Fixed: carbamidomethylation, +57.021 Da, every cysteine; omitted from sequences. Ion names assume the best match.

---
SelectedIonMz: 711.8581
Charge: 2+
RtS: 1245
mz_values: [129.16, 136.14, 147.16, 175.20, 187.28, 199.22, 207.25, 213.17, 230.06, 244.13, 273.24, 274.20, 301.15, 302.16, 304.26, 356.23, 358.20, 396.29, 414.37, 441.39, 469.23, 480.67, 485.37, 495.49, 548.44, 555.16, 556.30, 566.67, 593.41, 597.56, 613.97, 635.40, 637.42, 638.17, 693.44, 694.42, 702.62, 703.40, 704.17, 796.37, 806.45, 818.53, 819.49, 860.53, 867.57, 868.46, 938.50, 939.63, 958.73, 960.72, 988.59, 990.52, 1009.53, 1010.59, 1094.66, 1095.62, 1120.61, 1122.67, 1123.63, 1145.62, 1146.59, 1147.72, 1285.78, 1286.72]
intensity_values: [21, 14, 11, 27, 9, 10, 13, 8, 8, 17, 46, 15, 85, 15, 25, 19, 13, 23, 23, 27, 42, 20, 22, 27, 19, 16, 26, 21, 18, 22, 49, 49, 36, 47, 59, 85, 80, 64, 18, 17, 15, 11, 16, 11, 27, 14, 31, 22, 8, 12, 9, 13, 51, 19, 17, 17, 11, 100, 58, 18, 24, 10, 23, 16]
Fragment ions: 1122.67 (y10), 301.15 (b2), 702.62 (precursor-H2O++), 1123.63 (y10 13C), 1009.53 (y9), 273.24 (a2), 938.50 (y8), 175.20 (y1), 867.57 (y7), 556.30 (b5), 414.37 (b3), 396.29 (b3-H2O), 1285.78 (y11), 939.63 (y8 13C), 485.37 (b4), 1010.59 (y9 13C), 796.37 (y6), 1286.72 (y11 13C), 868.46 (y7 13C), 136.14 (imm(Y))
Candidate: HYLAAACNPHIR [almost certain, 99%]
Modifications: only the fixed ones | Formula: C62H95N21O16S | Calculated monoisotopic mass: 1421.6986 Da | Error: +2.1 ppm | Share of listed intensity explained: 42% | Backbone bonds with an ion: 7 of 11 | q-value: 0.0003

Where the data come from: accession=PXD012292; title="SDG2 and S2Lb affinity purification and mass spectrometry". The specimen is from Arabidopsis thaliana. Affinity purification-mass spectrometry was used to identify proteins interacting with the Arabidopsis histone H3K4 methyltransferase SDG2 and the COMPASS-like subunit S2Lb. Immunoprecipitates from myc-SDG2 and S2Lb-GFP expressing seedlings were compared with wild-type seedling controls across biological replicates. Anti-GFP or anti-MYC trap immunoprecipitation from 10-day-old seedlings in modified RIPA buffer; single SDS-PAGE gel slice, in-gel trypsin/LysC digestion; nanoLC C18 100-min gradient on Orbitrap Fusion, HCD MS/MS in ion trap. Recorded for this sample: material: seedlings; time: 10 days old. The peptides come from proteins digested with trypsin. What were the spectra measured on? Orbitrap Fusion. Fragments were measured at unit resolution, so match them within 0.5 m/z.